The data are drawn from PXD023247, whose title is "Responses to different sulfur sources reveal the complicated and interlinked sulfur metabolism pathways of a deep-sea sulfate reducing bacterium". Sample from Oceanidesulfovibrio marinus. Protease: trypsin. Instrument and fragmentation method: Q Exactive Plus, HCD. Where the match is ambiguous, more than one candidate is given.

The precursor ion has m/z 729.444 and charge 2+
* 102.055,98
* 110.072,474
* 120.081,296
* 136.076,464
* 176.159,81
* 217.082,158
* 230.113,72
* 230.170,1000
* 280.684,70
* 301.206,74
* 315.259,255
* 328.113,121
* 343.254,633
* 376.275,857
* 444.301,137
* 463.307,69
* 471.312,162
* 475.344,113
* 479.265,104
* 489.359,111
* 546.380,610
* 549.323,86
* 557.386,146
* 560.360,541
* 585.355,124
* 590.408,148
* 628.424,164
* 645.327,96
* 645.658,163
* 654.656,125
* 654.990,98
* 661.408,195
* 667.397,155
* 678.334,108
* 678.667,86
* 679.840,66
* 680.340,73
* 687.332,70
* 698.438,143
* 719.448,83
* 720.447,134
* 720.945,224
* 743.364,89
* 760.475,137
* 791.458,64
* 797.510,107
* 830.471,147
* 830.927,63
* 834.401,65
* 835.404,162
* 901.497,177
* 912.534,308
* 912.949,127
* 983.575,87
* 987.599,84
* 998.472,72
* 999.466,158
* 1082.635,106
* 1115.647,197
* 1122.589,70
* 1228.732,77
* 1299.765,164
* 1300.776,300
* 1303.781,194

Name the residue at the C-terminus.
That is lysine (K).

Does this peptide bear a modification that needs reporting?
Yes (a TMT 6/10/11-plex tag on the N-terminus and a TMT 6/10/11-plex tag on K9).

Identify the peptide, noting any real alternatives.
- (tmt)-LTLAYGSFK(tmt): confident, 99%

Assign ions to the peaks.
imm F = 120.081, imm Y = 136.076, whole tag = 230.170, a1 = 315.259, b1 = 343.254, y1 = 376.275, b2 = 444.301, b3 = 557.386, b4 = 628.424, y4 = 667.397, y6 = 901.497